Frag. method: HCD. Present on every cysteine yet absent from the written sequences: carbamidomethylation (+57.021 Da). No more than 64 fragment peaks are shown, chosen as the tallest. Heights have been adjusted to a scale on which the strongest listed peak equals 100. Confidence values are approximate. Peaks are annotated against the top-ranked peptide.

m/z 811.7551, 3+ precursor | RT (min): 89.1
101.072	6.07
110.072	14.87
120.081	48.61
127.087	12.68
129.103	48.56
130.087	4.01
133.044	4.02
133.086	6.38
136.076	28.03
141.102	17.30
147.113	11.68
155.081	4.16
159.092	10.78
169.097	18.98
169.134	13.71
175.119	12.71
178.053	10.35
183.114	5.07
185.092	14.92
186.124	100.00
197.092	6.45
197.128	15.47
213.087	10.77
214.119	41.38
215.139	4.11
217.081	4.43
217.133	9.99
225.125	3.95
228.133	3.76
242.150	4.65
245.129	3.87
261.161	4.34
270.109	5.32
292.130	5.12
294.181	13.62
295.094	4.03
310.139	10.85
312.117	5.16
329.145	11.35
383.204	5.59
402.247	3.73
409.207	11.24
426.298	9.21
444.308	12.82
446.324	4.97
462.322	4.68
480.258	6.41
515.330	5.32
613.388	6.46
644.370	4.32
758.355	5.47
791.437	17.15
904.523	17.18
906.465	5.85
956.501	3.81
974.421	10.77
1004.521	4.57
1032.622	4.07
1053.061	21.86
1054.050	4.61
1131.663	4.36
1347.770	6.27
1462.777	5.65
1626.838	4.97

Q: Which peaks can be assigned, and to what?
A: a2 at 186.124, imm(F) at 120.081, b2 at 214.119, imm(Y) at 136.076, y17(2+) at 1053.061, y7 at 904.523, y6 at 791.437, internal PV at 197.128, internal DP-28 at 185.092, internal PV-28 at 169.134, internal PPV at 294.181, b3 at 329.145, internal VDPP at 409.207, internal DPP at 310.139, imm(W) at 159.092, internal DP at 213.087, b2-17 at 197.092, internal PPVW at 480.258, y11 at 1347.770, imm(Q) at 101.072, y14(2+) at 906.465, y12 at 1462.777, internal PPVWYD at 758.355, y4 at 515.330, b3-17 at 312.117, internal IQ at 242.150, y16(2+) at 1004.521, internal DT at 217.081, internal LF at 261.161, y5 at 644.370, y8 at 1032.622, y3 at 402.247

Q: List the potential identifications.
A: NVDPPVWYDTDVKLFEIQRV (high)

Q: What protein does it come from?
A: Protein HID1 (HID1, Q8IV36), residues 769 to 788.

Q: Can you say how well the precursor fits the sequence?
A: m/z (calc) = 811.7531; error = +2.4 ppm.

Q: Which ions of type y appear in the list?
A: y3, y4, y5, y6, y7, y8, y11, y12, y14, y16 and y17.